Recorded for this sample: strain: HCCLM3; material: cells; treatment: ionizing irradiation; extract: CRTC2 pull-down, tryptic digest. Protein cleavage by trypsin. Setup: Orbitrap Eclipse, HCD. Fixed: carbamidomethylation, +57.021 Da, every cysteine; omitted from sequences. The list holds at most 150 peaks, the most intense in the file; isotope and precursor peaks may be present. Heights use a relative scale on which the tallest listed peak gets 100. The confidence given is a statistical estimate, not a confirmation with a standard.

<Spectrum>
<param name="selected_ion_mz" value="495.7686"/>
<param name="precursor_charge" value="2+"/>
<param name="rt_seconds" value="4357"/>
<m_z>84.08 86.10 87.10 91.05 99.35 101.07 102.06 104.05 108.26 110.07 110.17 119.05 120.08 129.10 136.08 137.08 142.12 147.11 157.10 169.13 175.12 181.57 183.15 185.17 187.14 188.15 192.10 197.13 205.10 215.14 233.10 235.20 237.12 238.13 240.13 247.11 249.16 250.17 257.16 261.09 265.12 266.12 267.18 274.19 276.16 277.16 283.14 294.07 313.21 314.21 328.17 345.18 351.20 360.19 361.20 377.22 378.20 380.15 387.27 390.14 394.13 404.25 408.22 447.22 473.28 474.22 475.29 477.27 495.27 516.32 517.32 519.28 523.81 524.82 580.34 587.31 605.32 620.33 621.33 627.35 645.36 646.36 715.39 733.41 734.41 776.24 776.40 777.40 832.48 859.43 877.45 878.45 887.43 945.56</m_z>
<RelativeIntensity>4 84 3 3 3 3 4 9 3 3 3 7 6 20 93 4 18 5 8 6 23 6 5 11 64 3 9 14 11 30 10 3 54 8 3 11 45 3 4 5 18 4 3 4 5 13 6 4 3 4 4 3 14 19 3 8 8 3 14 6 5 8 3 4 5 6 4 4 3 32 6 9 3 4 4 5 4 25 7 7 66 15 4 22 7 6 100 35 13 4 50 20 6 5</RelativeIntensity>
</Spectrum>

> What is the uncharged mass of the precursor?
Using (m/z − 1.00728) × 2, the mass is 989.523 Da.

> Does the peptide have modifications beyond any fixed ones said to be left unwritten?
No, there is none to report.

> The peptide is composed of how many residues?
Residue count: 8.

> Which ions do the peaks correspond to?
175.12 -> y1, 274.19 -> y2, 387.27 -> y3, 516.32 -> y4, 645.36 -> y5, 776.40 -> y6, 877.45 -> y7, 215.14 -> b2, 257.16 -> y2-NH3, 627.35 -> y5-H2O, 859.43 -> y7-H2O, 197.13 -> b2-H2O, 328.17 -> b3-H2O, 187.14 -> a2, 205.10 -> TM-CO internal, 233.10 -> TM internal, 261.09 -> ME internal, 390.14 -> MEE internal, 86.10 -> immonium L/I, 102.06 -> immonium E, 104.05 -> immonium M, 87.10 -> immonium L/I+i, 188.15 -> a2+i, 517.32 -> y4+i, 646.36 -> y5+i, 777.40 -> y6+i, 878.45 -> y7+i

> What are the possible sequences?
{"ITMEELVR": "99%"}

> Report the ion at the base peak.
You are looking at y6 at m/z 776.40, which corresponds to the last 6 residues (MEELVR), charge 1+.

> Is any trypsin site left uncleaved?
Zero.

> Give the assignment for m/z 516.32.
At m/z 516.32: y4, corresponding to the last 4 residues (ELVR), charge 1+.